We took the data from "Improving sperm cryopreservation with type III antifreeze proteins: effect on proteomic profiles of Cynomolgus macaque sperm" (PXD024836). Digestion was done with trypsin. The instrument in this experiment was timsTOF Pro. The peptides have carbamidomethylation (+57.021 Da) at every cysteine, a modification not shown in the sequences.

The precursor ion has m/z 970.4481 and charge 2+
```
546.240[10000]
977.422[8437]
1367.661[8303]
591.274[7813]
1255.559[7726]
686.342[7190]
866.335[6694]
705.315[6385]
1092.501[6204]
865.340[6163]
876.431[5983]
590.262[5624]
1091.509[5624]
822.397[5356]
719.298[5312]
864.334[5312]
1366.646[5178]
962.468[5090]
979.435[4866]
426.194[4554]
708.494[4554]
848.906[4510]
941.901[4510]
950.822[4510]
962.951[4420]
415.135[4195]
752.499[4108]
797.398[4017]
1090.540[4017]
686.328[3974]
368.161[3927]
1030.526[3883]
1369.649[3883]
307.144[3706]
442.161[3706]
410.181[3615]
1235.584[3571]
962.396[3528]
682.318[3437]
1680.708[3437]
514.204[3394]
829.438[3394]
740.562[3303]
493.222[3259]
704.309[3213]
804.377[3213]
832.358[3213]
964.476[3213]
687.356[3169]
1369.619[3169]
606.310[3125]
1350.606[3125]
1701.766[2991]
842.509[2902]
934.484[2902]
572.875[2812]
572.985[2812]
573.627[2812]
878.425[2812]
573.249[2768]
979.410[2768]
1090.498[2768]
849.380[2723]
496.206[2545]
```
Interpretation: SEENILYLLCN[+0.9840]PWCK, probability 0.50 / SEENILYLLCNPWCK picked at isotope +1, probability 0.35
Neutral mass: 1938.882 Da
Explained peaks, taking the likeliest candidate: 1367.66 y10; 686.34 b6; 705.32 y5; 865.34 y6; 1091.51 y8; 962.47 b8; 307.14 y2; 442.16 b4-H2O; 1235.58 b10; 493.22 y3; 832.36 b7-NH3; 1350.61 b11; 934.48 a8; 573.25 b5